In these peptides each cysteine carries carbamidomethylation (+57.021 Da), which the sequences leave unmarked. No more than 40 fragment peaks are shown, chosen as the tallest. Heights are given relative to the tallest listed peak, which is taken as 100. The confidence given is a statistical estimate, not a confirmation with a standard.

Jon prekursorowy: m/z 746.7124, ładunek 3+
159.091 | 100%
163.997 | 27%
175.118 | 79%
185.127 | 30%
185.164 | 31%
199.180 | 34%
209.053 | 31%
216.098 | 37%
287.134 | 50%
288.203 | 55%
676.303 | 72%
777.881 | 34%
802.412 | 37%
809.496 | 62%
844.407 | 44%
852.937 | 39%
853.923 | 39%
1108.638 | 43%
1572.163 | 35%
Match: LGWLTLHEQM[Oxidation]PERVDELR
Posterior probability: 60%
Measured neutral mass: 2237.115 Da
Matched peaks: 159.091 (imm. W), 175.118 (y1), 288.203 (y2), 853.923 (b14(2+)), 777.881 (y12(2+))

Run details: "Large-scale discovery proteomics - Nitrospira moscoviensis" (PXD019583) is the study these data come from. Taxon: Nitrospira moscoviensis. Conditions of this sample: run type: fraction series; strain: M-1; genome: NZ_CP011801.1; material: cells; medium: NOB mineral salts medium with nitrite; setting: membrane bioreactor, steady state; extract: soluble protein fraction, high pH reversed-phase fractionated; fraction: high pH fraction 6. Cleaved with trypsin. The spectra were recorded on Q Exactive.